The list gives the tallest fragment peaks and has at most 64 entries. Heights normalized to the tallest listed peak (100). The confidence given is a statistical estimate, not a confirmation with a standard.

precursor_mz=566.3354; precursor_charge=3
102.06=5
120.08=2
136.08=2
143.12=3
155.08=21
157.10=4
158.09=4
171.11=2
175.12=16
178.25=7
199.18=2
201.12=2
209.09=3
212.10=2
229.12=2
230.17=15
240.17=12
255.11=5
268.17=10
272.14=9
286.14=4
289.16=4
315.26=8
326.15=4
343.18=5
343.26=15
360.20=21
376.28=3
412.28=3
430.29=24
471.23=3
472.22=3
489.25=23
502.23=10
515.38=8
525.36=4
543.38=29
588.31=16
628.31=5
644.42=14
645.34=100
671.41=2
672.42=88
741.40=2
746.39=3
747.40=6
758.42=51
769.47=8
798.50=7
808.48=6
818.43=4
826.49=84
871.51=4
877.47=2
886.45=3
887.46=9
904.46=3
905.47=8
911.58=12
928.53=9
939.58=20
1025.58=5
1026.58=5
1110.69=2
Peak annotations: 645.34 -> y6; 672.42 -> b4; 826.49 -> b6; 758.42 -> y7; 543.38 -> b3; 430.29 -> b2; 489.25 -> y4; 360.20 -> y3; 155.08 -> internal PG; 939.58 -> b7; 175.12 -> y1; 588.31 -> y5; 230.17 -> whole tag; 343.26 -> b1; 644.42 -> a4; 911.58 -> a7; 268.17 -> internal PGI; 272.14 -> y2-17; 928.53 -> y9; 515.38 -> a3; 315.26 -> a1; 769.47 -> b5; 798.50 -> a6; 808.48 -> b6-18; 1026.58 -> y10 13C; 1025.58 -> y10; 343.18 -> y3-17; 628.31 -> y6-17; 102.06 -> E immonium; 157.10 -> internal GV; 525.36 -> b3-18; 871.51 -> y8; 158.09 -> y1-17; 286.14 -> internal GVE; 289.16 -> y2; 143.12 -> internal GI-28; 412.28 -> b2-18; 471.23 -> y4-18; 472.22 -> y4-17; 201.12 -> internal SL; 229.12 -> internal VE; 171.11 -> internal GI; 741.40 -> y7-17
Peptide: [TMT6plex]-ISLEPGILGVEANR (99%)
PTMs: a TMT 6/10/11-plex tag on the N-terminus | Chemical formula: C72[13C]4H130N19[15N]O23 | Precursor error: +7.1 ppm | Observed mass: 1695.984 Da

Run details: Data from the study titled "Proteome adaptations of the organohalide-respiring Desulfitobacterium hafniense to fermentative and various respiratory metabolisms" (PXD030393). The sample material stems from Desulfitobacterium hafniense DCB-2. Sample details: strain: DCB-2; material: cells; extract: OFF-Gel peptide fraction; fraction: 01. Digestion was done with trypsin. For these measurements the instrument was Orbitrap Fusion Lumos and fragmentation was done by HCD.